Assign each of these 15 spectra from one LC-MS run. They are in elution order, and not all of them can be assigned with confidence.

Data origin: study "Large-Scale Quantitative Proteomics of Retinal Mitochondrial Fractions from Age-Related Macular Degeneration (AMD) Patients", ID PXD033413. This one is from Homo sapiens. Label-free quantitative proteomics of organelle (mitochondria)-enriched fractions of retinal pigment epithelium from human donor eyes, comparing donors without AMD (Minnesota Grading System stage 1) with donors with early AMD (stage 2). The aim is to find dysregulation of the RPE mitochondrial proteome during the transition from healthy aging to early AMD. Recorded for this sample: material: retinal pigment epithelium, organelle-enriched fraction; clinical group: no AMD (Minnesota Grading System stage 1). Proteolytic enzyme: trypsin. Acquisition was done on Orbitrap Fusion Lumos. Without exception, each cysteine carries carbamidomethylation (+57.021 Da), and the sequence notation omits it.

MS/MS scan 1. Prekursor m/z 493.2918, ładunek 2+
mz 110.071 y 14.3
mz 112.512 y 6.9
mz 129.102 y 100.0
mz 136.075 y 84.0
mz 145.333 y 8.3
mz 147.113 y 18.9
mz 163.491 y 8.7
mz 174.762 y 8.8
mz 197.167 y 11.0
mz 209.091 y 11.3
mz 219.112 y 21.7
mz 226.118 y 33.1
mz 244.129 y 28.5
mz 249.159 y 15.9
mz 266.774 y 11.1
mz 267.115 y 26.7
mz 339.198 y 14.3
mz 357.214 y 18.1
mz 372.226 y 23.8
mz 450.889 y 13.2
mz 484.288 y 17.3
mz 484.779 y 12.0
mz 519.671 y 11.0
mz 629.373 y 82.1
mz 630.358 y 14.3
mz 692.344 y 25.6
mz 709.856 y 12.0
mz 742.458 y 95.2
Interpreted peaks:
147.113,y1
372.226,y4
629.373,y6
742.458,y7
244.129,b2
357.214,b3
129.102,y1-18
226.118,b2-18
484.288,prec-18^2
484.779,prec-17^2
Best hit: DKITRPGAK
Match probability: 99%

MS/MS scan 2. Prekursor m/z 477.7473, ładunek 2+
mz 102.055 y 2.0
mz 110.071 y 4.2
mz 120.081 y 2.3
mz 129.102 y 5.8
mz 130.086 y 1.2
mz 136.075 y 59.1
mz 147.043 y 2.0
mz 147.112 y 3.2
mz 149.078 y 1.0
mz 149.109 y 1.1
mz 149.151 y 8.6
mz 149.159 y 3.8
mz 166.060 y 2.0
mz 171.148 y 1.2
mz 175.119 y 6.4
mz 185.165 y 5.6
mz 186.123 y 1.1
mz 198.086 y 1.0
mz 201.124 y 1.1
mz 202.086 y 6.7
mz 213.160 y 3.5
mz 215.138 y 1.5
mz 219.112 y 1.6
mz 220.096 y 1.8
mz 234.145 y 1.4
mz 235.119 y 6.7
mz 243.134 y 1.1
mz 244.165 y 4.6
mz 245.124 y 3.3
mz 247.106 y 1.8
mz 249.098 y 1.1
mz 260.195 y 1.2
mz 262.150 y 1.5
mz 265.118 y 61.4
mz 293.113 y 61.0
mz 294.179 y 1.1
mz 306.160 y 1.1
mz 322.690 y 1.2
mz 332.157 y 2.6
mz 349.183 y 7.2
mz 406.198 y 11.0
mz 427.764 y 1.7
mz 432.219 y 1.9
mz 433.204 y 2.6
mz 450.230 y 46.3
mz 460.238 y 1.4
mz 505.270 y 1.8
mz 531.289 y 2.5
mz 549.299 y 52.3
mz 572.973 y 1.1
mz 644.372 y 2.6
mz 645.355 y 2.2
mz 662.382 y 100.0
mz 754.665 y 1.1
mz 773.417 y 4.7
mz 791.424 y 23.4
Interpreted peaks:
175.119,y1
262.150,y2
349.183,y3
450.230,y4
549.299,y5
662.382,y6
791.424,y7
293.113,b2
406.198,b3
505.270,b4
245.124,y2-17
332.157,y3-17
432.219,y4-18
433.204,y4-17
531.289,y5-18
644.372,y6-18
645.355,y6-17
322.690,y6-18^2
773.417,y7-18
265.118,a2
185.165,LV-28 internal
201.124,VT internal
213.160,LV internal
215.138,EL-28 internal
243.134,EL internal
102.055,imm. E
136.075,imm. Y
Best hit: YELVTSSR
Match probability: 99%

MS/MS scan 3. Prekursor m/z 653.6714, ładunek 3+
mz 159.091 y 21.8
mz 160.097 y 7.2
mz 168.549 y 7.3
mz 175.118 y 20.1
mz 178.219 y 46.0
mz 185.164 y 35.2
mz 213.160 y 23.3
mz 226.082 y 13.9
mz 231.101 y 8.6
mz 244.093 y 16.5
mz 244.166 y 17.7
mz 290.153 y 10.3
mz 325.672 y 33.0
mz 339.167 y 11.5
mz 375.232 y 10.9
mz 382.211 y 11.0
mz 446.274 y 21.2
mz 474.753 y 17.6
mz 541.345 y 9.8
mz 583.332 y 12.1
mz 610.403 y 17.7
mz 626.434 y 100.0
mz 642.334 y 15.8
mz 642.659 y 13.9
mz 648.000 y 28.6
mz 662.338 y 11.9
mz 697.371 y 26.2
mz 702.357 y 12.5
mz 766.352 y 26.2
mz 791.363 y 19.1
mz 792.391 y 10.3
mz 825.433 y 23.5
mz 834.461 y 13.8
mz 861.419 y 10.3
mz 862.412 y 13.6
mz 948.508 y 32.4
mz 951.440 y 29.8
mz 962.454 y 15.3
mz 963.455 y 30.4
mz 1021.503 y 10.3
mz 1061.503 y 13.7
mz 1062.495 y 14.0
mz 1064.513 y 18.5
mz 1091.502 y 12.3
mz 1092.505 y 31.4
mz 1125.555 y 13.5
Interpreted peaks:
175.118,y1
375.232,y3
446.274,y4
583.332,y5
697.371,y6
825.433,y7
1125.555,y9
290.153,b5^2
325.672,b6^2
382.211,b7^2
834.461,b8
948.508,b9
474.753,b9^2
648.000,prec-17^3
159.091,imm. W
Best hit: RGEHVALANWQNHASLR
Match probability: 99%

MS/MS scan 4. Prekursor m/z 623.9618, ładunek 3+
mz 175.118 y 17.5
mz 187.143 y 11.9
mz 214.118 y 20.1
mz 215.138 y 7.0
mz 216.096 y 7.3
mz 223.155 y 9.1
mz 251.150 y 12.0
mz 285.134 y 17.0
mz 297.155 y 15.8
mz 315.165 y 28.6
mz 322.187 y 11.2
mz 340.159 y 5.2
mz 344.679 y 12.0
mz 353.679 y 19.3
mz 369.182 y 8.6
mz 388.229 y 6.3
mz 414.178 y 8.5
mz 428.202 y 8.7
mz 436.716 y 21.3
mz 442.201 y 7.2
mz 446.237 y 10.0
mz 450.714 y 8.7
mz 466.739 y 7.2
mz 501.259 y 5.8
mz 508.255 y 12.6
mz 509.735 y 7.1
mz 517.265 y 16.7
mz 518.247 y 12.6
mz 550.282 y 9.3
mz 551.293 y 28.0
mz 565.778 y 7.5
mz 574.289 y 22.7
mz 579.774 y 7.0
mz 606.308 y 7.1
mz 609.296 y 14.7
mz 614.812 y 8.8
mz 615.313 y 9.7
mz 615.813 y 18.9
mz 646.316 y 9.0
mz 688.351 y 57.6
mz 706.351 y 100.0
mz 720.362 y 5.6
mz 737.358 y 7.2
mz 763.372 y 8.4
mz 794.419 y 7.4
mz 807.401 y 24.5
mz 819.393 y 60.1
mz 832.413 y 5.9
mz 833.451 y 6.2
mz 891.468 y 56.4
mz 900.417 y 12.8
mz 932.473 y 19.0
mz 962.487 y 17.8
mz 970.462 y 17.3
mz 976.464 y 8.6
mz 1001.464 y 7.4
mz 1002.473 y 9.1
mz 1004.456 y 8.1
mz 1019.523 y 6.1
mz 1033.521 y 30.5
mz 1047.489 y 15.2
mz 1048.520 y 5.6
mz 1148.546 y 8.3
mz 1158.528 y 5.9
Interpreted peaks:
175.118,y1
322.187,y2
508.255,y4
609.296,y5
706.351,y6
353.679,y6^2
807.401,y7
970.462,y8
251.150,b2
737.358,b6
369.182,b6^2
900.417,b7
450.714,b7^2
344.679,y6-18^2
442.201,b7-17^2
223.155,a2
Best hit: HIKENDYYTPTGEFR
Match probability: 99%

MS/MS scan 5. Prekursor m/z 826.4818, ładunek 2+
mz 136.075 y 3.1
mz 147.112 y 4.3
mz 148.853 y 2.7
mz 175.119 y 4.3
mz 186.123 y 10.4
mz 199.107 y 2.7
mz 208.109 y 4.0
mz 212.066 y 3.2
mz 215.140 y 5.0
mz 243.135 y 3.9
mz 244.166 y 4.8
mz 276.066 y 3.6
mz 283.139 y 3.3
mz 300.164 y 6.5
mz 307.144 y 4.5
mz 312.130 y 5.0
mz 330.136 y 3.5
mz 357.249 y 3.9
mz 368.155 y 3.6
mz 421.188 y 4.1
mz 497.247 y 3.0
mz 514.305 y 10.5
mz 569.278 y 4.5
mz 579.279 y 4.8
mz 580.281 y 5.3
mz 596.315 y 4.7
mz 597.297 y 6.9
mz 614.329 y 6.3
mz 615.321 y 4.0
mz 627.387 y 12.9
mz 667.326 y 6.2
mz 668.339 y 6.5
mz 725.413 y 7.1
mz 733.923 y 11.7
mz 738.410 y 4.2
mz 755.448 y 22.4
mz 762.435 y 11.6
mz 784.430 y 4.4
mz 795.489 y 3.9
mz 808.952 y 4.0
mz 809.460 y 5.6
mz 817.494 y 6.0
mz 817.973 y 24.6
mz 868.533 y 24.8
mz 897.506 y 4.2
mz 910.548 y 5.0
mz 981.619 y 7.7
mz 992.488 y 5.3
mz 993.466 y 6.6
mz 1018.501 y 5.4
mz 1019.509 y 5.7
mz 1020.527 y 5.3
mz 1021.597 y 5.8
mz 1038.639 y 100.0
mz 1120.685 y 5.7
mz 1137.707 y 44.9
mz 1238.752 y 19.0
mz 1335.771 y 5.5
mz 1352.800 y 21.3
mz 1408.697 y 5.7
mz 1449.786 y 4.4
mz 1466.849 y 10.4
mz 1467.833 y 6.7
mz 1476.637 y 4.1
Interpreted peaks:
147.112,y1
244.166,y2
514.305,y4
627.387,y5
755.448,y6
868.533,y7
981.619,y8
1038.639,y9
1137.707,y10
1238.752,y11
1352.800,y12
1466.849,y13
733.923,y13^2
186.123,b2
300.164,b3
614.329,b6
784.430,b8
897.506,b9
1021.597,y9-17
1120.685,y10-17
1335.771,y12-17
725.413,y13-17^2
283.139,b3-17
497.247,b5-18
596.315,b6-18
597.297,b6-17
817.973,prec-17^2
Best hit: GKNNTVGLIQLNRPK
Match probability: 99%

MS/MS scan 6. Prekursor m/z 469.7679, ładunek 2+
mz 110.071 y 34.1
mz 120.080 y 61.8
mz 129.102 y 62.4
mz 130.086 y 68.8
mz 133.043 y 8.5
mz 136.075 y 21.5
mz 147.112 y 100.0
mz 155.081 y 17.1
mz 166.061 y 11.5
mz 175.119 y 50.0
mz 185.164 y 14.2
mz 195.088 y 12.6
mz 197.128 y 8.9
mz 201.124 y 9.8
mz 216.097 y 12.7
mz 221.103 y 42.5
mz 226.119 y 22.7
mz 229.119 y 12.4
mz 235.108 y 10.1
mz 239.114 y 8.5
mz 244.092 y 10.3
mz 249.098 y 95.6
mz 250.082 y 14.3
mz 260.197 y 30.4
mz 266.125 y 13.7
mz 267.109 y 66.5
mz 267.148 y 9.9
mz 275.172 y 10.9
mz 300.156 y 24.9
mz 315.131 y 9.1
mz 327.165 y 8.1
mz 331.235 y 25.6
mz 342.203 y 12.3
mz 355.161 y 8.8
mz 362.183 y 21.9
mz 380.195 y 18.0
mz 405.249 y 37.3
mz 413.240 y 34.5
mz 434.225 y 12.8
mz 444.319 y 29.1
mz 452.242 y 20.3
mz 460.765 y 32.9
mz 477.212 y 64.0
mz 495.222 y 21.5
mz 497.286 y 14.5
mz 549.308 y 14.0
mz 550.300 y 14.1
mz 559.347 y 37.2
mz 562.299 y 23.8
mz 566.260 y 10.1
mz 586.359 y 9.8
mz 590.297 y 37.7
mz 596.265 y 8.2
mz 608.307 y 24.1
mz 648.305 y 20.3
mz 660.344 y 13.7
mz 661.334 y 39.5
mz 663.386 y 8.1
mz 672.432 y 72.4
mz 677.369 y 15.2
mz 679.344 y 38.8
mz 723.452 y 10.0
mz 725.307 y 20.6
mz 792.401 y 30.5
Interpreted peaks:
147.112,y1
260.197,y2
331.235,y3
444.319,y4
559.347,y5
672.432,y6
405.249,y7^2
267.109,b2
380.195,b3
495.222,b4
608.307,b5
679.344,b6
129.102,y1-18
130.086,y1-17
249.098,b2-18
362.183,b3-18
477.212,b4-18
590.297,b5-18
661.334,b6-18
239.114,a2
460.765,prec-18^2
201.124,LD-28 internal
229.119,LD internal
300.156,DIA internal
342.203,LDI internal
413.240,LDIA internal
110.071,imm. H
Best hit: EHLDIAIK
Match probability: 99%

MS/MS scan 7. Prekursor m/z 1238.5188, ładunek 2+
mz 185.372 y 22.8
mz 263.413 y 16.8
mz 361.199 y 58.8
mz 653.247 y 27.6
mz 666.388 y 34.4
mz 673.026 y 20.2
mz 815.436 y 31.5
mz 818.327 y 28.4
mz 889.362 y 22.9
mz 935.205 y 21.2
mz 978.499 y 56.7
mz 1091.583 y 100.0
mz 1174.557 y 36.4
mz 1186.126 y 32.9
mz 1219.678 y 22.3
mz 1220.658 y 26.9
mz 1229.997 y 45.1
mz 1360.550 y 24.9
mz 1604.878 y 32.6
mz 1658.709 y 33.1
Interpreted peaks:
361.199,y2
1360.550,y10
1658.709,y13
818.327,b8
889.362,b9
653.247,b7-18
1229.997,prec-17^2
Best hit: SGCAASHFAVQECMAQHQDWR
Match probability: 60%

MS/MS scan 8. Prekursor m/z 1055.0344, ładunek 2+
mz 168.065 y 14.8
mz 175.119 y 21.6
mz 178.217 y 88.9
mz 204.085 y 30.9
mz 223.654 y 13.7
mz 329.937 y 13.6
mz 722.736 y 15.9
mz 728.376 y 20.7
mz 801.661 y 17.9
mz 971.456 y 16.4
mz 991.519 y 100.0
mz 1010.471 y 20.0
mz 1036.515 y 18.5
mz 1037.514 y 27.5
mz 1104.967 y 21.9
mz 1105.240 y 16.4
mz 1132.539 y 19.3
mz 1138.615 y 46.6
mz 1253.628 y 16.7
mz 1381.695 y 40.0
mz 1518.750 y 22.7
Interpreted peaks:
175.119,y1
1138.615,y11
1253.628,y12
1381.695,y13
1518.750,y14
728.376,b7
971.456,b9
1010.471,b10-18
Best hit: VYGTVAHQDGHLLVLGGCGR
Match probability: 90%

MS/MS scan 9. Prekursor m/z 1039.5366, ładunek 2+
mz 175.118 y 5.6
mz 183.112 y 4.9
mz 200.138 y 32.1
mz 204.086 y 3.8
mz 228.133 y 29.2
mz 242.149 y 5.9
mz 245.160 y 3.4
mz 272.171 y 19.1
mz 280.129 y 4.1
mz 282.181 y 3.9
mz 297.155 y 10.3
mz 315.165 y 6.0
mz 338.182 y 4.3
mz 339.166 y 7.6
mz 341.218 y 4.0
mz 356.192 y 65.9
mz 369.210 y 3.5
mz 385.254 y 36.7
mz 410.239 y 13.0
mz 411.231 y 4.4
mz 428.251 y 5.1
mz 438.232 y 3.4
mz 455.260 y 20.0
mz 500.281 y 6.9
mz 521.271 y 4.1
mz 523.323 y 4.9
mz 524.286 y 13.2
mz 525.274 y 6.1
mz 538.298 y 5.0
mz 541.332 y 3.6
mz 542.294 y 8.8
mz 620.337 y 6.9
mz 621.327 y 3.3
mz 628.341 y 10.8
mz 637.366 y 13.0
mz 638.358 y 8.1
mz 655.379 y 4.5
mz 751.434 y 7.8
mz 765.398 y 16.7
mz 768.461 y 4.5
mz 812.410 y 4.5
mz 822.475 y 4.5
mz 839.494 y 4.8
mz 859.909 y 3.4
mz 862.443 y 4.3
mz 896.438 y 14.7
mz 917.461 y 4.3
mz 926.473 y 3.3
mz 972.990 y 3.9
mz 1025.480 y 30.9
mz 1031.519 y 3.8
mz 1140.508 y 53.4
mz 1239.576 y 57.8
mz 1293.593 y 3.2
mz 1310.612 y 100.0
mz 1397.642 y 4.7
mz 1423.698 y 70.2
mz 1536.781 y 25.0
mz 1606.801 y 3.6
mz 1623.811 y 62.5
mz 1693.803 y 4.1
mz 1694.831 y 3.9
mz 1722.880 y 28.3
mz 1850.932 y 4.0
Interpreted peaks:
175.118,y1
272.171,y2
385.254,y3
500.281,y4
628.341,y5
765.398,y6
896.438,y7
1025.480,y8
1140.508,y9
1239.576,y10
1310.612,y11
1423.698,y12
1536.781,y13
1623.811,y14
812.410,y14^2
1722.880,y15
1850.932,y16
228.133,b2
356.192,b3
455.260,b4
542.294,b5
655.379,b6
768.461,b7
839.494,b8
1693.803,b15
1293.593,y11-17
917.461,y16-17^2
338.182,b3-18
339.166,b3-17
438.232,b4-17
524.286,b5-18
637.366,b6-18
751.434,b7-17
822.475,b8-17
200.138,a2
242.149,LQ internal
297.155,QVS-18 internal
315.165,QVS internal
341.218,LQV internal
428.251,LQVS internal
Best hit: NLQVSLLAVDEMHQDLPR
Match probability: 99%

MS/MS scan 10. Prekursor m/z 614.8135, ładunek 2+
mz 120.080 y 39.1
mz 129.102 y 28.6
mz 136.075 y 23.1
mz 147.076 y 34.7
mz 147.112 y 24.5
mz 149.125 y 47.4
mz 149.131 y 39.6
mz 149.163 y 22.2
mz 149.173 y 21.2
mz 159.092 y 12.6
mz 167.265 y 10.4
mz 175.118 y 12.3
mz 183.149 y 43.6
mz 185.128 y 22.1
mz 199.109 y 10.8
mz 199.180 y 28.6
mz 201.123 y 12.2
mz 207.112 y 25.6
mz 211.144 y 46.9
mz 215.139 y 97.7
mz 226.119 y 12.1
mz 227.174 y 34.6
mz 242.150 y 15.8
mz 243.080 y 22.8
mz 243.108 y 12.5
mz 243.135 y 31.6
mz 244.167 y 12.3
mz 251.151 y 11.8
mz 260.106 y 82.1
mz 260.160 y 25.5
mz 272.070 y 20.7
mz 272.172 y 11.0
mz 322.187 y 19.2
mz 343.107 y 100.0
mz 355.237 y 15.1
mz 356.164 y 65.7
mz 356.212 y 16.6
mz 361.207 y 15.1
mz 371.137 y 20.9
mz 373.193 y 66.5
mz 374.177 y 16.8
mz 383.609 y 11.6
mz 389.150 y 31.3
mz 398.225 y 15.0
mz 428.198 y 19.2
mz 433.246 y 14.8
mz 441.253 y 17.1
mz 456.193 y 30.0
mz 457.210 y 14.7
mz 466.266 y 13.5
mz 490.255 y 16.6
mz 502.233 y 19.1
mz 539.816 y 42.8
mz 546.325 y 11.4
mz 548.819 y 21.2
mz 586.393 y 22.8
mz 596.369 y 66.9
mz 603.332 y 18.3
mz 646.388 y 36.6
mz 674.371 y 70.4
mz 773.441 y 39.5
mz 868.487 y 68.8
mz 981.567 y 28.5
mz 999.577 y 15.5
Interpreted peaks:
147.112,y1
361.207,y3
490.255,y4
603.332,y5
674.371,y6
773.441,y7
272.070,b2
343.107,b3
456.193,b4
129.102,y1-18
428.198,a4
Best hit: [-17.0265]-QCALVALEDVK
Match probability: 99%

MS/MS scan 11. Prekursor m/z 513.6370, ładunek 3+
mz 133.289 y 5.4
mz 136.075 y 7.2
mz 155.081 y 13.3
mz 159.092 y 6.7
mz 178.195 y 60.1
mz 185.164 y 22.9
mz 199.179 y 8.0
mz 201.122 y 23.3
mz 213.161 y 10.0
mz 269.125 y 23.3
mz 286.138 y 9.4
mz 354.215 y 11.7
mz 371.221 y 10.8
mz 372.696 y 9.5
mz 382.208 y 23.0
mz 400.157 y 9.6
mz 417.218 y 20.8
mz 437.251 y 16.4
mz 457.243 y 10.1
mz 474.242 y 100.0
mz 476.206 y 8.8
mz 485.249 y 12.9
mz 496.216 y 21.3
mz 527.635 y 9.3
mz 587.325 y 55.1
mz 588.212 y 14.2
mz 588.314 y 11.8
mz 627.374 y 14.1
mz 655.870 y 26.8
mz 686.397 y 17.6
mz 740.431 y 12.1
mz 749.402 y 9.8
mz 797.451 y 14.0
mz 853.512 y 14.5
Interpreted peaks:
417.218,y5
474.242,y6
587.325,y7
686.397,y8
213.161,b2
740.431,b8
853.512,b9
185.164,a2
Best hit: VLTGNAIALVLGGGGAR
Match probability: 90%

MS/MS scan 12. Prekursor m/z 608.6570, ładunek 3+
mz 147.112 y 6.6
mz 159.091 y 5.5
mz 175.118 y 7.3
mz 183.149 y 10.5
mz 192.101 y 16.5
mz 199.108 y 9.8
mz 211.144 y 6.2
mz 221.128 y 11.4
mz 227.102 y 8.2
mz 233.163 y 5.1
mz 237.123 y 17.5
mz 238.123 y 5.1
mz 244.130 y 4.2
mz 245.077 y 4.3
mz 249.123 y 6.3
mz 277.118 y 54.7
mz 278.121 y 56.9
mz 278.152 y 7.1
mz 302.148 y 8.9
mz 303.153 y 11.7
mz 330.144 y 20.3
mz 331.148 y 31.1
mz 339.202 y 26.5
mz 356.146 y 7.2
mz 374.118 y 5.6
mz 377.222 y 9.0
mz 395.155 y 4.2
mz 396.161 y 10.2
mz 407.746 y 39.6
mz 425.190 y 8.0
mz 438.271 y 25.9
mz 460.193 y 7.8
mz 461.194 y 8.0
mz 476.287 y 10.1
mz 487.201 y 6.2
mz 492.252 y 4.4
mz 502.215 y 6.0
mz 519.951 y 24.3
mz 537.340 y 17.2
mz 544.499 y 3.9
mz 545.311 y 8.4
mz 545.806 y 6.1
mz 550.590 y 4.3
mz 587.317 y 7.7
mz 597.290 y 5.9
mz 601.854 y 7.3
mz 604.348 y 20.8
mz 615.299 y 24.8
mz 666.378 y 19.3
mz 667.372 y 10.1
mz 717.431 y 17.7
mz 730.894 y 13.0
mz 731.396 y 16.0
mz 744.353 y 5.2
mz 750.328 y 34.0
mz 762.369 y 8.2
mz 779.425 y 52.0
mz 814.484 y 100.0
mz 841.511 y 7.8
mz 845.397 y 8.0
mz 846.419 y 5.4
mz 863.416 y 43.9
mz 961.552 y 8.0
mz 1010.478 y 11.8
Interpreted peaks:
147.112,y1
278.152,y2
476.287,y4
604.348,y5
717.431,y6
814.484,y7
407.746,y7^2
961.552,y8
249.123,b2
377.222,b3
750.328,b6
863.416,b7
1010.478,b8
587.317,y5-17
779.425,y13-18^2
845.397,b7-18
221.128,a2
183.149,PL-28 internal
211.144,PL internal
244.130,KD internal
245.077,DE internal
339.202,PLQ internal
374.118,DEE internal
438.271,PLQV internal
487.201,DEEL internal
502.215,KDEE internal
537.340,PLQVV internal
Best hit: TFKDEELFPLQVVMK
Match probability: 99%

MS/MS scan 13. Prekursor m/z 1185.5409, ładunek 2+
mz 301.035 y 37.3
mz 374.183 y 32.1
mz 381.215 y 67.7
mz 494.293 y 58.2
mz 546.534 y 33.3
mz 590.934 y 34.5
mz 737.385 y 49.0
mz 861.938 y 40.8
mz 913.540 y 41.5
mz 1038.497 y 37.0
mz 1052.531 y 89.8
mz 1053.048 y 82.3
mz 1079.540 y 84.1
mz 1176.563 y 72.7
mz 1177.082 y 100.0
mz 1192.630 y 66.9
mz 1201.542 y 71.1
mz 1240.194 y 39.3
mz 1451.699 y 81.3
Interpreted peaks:
381.215,y3
494.293,y4
737.385,y6
1079.540,y9
1192.630,y10
861.938,y14^2
Best hit: [-17.0265]-QYDEEKCELLDQVQDLSFK
Match probability: 90%

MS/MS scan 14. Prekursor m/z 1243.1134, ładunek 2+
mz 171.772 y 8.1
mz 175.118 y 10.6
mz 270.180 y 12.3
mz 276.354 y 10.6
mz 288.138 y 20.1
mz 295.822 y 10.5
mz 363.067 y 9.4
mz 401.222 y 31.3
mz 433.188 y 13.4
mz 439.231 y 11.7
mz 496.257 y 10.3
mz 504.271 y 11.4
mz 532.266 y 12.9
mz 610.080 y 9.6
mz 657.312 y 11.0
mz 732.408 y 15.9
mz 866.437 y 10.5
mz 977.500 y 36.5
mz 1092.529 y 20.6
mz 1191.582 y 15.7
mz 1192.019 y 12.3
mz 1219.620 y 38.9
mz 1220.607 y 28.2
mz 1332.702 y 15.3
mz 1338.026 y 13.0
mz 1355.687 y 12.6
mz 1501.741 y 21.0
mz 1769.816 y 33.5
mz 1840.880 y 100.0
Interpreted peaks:
175.118,y1
732.408,y6
977.500,y9
1092.529,y10
1191.582,y11
1501.741,y13
1840.880,y17
288.138,b3
401.222,b4
532.266,b5
270.180,GVL internal
Best hit: MGVLMLPGNAFYVDSSAPSPYLR
Match probability: 90%

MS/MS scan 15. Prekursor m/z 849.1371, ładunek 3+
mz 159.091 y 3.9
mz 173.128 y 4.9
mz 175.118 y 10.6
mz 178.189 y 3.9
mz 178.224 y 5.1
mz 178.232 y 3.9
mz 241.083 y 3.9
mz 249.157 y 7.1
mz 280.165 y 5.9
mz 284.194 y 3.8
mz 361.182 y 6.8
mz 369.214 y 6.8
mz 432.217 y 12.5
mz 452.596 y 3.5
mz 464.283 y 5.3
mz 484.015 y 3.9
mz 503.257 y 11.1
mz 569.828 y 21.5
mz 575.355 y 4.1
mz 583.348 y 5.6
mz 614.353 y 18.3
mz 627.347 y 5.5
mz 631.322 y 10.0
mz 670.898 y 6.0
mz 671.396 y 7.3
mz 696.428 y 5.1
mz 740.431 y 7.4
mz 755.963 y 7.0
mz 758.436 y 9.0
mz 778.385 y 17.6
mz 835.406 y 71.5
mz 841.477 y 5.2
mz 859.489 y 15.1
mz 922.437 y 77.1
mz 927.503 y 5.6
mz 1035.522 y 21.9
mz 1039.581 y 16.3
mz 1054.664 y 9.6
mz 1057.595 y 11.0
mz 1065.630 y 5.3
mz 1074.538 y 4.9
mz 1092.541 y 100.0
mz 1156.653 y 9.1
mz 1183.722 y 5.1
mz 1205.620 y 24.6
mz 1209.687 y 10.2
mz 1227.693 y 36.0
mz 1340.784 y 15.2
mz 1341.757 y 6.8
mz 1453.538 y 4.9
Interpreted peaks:
175.118,y1
361.182,y3
432.217,y4
503.257,y5
631.322,y6
778.385,y7
835.406,y8
922.437,y9
1035.522,y10
1092.541,y11
1205.620,y12
758.436,b7
859.489,b8
1057.595,b10
1156.653,b11
1227.693,b12
1340.784,b13
1074.538,y11-18
627.347,b6-18
740.431,b7-18
841.477,b8-18
1039.581,b10-18
1209.687,b12-18
249.157,a2
284.194,VAL internal
369.214,GPLT internal
Best hit: YIGPLTITPTVALIGLSGFQAAGER
Match probability: 99%